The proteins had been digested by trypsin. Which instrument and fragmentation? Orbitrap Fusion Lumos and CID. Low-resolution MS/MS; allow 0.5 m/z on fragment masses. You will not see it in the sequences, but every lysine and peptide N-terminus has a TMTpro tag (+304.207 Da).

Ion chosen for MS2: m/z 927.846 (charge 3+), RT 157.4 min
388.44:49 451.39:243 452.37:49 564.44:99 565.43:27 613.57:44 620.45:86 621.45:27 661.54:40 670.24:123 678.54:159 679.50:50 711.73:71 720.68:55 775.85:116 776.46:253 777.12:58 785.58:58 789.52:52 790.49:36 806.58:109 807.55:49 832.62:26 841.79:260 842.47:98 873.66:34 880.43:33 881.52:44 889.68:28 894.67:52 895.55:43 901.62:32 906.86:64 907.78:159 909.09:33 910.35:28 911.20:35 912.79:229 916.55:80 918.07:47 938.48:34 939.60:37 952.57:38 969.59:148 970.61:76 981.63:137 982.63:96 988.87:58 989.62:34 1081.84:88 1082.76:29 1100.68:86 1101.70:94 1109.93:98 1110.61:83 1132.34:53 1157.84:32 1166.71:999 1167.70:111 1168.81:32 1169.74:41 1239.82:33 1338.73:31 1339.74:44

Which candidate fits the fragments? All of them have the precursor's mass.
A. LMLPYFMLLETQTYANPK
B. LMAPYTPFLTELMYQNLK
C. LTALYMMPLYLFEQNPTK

LMAPYTPFLTELMYQNLK, labeled B. Matched ions (b and y): 3 for A, 11 for B and 4 for C.

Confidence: 0.99
Assigned peaks: 451.39 [y1], 452.37 [y1 isotope], 564.44 [y2], 565.43 [y2 isotope], 620.45 [b3], 621.45 [b3 isotope], 670.24 [b9(2+)], 678.54 [y3], 679.50 [y3 isotope], 789.52 [y4-NH3], 806.58 [y4], 807.55 [y4 isotope], 841.79 [b12(2+)], 952.57 [y5-NH3], 969.59 [y5], 970.61 [y5 isotope], 981.63 [b6], 982.63 [b6 isotope], 1081.84 [y15(2+)], 1100.68 [y6], 1109.93 [b16(2+)], 1338.73 [b9]